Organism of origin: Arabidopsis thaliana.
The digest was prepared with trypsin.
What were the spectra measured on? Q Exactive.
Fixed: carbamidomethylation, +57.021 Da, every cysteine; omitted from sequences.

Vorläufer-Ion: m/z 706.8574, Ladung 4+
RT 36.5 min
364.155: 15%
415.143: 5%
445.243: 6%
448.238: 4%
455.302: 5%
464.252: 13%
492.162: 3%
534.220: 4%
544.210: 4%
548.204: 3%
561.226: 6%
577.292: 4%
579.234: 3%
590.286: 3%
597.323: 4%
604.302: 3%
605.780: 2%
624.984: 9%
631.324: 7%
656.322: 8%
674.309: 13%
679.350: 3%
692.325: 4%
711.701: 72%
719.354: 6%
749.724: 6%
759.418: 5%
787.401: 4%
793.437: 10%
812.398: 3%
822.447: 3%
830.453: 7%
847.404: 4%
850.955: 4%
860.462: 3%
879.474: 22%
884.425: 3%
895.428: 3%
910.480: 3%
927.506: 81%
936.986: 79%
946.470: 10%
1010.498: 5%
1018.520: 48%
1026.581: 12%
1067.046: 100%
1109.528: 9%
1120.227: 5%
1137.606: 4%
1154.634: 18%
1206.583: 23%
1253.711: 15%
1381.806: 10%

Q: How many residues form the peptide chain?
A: Peptide length = 25 residues.

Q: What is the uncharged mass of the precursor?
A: Neutral mass: 2823.400 Da; formula: (m/z − 1.00728) × 4.

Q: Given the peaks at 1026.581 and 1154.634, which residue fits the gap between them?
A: A difference of 128.053 is observed; it matches glutamine (Q), residue mass 128.059.

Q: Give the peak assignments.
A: 1067.046 y19++; 927.506 y8; 936.986 y17++; 711.701 y19+++; 1018.520 y18++; 879.474 y16++; 1154.634 y10; 364.155 internal-TDF; 1253.711 y11; 674.309 b6-H2O; 464.252 y8++; 1026.581 y9; 793.437 y14++; 1381.806 y12; 624.984 y17+++; 830.453 y7; 631.324 y5; 445.243 y4; 561.226 b5-H2O; 455.302 internal-KVQV; 415.143 b4-NH3; 759.418 y6; 692.325 b6; 1137.606 y10-NH3; 850.955 y15++; 910.480 y8-NH3; 579.234 b5; 548.204 internal-PYN(deam)GD; 679.350 y18+++

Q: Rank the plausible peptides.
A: TNTDFLPYN(deam)GDGFKVQVPAKWNPSK
Assignment confidence: 99%
Could also be: none